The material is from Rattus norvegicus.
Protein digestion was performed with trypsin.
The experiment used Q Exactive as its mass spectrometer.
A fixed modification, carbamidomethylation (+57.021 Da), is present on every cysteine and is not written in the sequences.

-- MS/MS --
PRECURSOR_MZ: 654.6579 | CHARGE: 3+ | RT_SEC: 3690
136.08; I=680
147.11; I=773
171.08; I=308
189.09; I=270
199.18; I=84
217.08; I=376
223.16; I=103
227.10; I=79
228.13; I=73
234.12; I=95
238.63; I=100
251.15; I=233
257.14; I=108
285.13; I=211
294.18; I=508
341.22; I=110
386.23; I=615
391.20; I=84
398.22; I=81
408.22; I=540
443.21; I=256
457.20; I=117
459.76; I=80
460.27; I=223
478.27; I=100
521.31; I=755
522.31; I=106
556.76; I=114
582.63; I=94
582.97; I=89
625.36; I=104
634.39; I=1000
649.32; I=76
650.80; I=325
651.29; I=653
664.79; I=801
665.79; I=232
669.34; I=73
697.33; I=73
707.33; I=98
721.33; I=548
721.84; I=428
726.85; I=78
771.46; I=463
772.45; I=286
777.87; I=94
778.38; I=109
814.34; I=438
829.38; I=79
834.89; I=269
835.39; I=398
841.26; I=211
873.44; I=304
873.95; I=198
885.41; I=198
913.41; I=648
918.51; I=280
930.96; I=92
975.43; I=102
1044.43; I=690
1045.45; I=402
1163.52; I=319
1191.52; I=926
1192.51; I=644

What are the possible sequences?
1. TDYDRYVMFHLINFK [high, 99%]

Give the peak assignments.
136.08 → Y immonium
147.11 → y1
189.09 → a2
217.08 → b2
223.16 → HL-28 internal
228.13 → IN internal
251.15 → HL internal
257.14 → FH-28 internal
285.13 → FH internal
294.18 → y2
341.22 → LIN internal
386.23 → y6^2
391.20 → y3-17
398.22 → FHL internal
408.22 → y3
457.20 → b7^2
459.76 → y7^2
521.31 → y4
634.39 → y5
651.29 → b5
664.79 → b10^2
721.33 → b11^2
771.46 → y6
777.87 → b12^2
814.34 → b6
834.89 → b13^2
835.39 → b13^2 13C
873.44 → y13^2
913.41 → b7
918.51 → y7
930.96 → y14^2
1044.43 → b8
1163.52 → a9
1191.52 → b9

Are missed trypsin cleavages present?
1 in total, after R5.

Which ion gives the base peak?
The ion y5 gives the peak at m/z 634.39; it corresponds to the last 5 residues (LINFK), charge 1+.